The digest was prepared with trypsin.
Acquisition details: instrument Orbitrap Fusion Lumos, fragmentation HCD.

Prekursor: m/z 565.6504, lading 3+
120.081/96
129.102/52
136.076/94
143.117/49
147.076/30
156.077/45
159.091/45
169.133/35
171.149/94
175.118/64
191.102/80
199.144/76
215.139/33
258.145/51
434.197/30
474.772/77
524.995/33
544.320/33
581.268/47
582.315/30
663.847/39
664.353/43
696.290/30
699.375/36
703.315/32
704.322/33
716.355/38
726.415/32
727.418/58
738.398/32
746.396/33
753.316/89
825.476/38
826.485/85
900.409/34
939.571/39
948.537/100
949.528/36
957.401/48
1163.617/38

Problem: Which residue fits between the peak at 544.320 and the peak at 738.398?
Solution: With a residue mass of 194.080, histidine (H) with carbamidomethylation matches the gap of 194.078.

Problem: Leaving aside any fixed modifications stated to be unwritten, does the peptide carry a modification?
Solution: Yes, namely carbamidomethylation on H11.

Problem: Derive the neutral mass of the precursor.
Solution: First m/z − 1.00728, then × 3: 1693.929 Da.

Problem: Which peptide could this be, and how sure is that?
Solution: VVVAYGGTPIH[Carbamidomethyl]QQLR
Conf.: 90%

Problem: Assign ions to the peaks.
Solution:
y7 948.54
a2 171.15
imm. Y 136.08
y7^2 474.77
b2 199.14
y1 175.12
y11^2 13C 664.35
y11^2 663.85
y10 1163.62
y4 544.32
y5 738.40
y10^2 582.32

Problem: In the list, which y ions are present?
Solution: y1, y4, y5, y7, y10 and y11.

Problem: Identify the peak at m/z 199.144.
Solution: The peak at m/z 199.144 is b2: the first 2 residues (VV), charge 1+.

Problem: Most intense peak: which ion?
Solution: The ion at m/z 948.537 is y7, corresponding to the last 7 residues (PIHQQLR), charge 1+.